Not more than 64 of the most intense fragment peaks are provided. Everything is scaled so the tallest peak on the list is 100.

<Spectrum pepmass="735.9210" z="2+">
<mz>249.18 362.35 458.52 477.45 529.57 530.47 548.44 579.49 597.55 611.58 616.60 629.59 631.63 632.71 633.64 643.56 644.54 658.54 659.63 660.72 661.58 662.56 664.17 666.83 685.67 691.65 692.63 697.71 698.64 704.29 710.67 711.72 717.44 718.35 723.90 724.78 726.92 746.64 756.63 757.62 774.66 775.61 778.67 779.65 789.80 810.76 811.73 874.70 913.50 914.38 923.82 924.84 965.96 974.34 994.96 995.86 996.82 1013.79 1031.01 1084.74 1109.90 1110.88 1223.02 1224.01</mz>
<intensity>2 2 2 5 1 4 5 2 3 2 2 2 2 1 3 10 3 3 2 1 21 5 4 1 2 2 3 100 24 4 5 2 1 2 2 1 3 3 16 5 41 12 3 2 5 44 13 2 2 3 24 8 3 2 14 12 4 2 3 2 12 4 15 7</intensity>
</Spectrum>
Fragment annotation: y4 = 458.52, y5 = 529.57, y7 = 697.71, y8 = 810.76, y9 = 923.82, y10 = 994.96, y11 = 1109.90, y12 = 1223.02, b2 = 249.18, b3 = 362.35, b4 = 477.45, b5 = 548.44, b6 = 661.58, b7 = 774.66, b10 = 1013.79, b5-H2O = 530.47, b6-H2O = 643.56, b7-H2O = 756.63, a6 = 633.64, a7 = 746.64, b6 13C = 662.56, y7 13C = 698.64, b7 13C = 775.61, y8 13C = 811.73, y9 13C = 924.84, y11 13C = 1110.88, y12 13C = 1224.01
Peptide: TM(ox)LDALLPAAAVLR
Probability: 99%
PTMs: oxidation on M2; Calculated mass: 1469.8276 Da; Intensity explained: 79%; Cleavages seen: 8 of 13; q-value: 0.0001; Measured neutral mass: 1469.827 Da

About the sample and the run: The sample originates from Selaginella moellendorffii. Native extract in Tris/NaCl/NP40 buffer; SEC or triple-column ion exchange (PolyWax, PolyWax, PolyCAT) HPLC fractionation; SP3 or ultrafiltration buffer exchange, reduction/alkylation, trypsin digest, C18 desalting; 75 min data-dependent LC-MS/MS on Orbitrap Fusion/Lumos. Digest: trypsin. Tandem mass spectra were obtained on Orbitrap Fusion Lumos. Fragment masses are of low resolution, good to about 0.5 m/z.